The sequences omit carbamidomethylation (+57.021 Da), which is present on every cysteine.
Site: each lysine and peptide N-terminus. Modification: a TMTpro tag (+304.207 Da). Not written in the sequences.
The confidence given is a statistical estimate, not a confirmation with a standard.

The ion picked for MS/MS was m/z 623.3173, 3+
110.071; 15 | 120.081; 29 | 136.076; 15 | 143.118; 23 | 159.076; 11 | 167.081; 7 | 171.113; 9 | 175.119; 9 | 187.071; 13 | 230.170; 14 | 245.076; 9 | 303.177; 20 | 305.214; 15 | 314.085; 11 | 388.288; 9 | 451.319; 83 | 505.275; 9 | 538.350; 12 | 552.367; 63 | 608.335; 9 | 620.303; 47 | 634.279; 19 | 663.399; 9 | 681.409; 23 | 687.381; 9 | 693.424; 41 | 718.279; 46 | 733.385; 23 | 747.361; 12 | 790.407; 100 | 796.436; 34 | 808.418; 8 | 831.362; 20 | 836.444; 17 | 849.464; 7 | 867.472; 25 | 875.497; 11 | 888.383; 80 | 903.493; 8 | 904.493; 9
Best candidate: S[+79.9663]MDLGIADETK
Assignment confidence: 99%
Mods: phosphorylation on S1
Elemental formula: C64[13C]14H133N14[15N]4O29PS
Precursor mass error: +0.3 ppm
Bonds covered: 8 of 10
Protein match: Partitioning defective 3 homolog (Pard3, Q9Z340)
Precursor neutral mass: 1866.930 Da
Stretches of unproven order: S1-D3
Peak labels:
  451.319 y_1
  552.367 y_2
  681.409 y_3
  796.436 y_4
  867.472 y_5
  718.279 b_3
  831.362 b_4
  888.383 b_5
  663.399 y_3-H2O
  849.464 y_5-H2O
  505.275 b_2-H3PO4
  620.303 b_3-H3PO4
  733.385 b_4-H3PO4
  790.407 b_5-H3PO4
  903.493 b_6-H3PO4
  143.118 LG-CO internal
  159.076 AD-CO internal
  171.113 LG internal
  187.071 AD internal
  245.076 DE internal
  305.214 intact tag
  904.493 b_6-H3PO4 13C

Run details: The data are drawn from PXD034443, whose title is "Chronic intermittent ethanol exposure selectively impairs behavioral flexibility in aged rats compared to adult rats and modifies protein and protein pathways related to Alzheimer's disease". Origin (species): Rattus norvegicus. The sample: material: hippocampus; time: young adult (8 weeks old at start); extract: phosphopeptide enrichment; tmt mix: ethanol gavage and water gavage rats; fraction: 10. Protein digestion was performed with trypsin. The instrument was Q Exactive HF.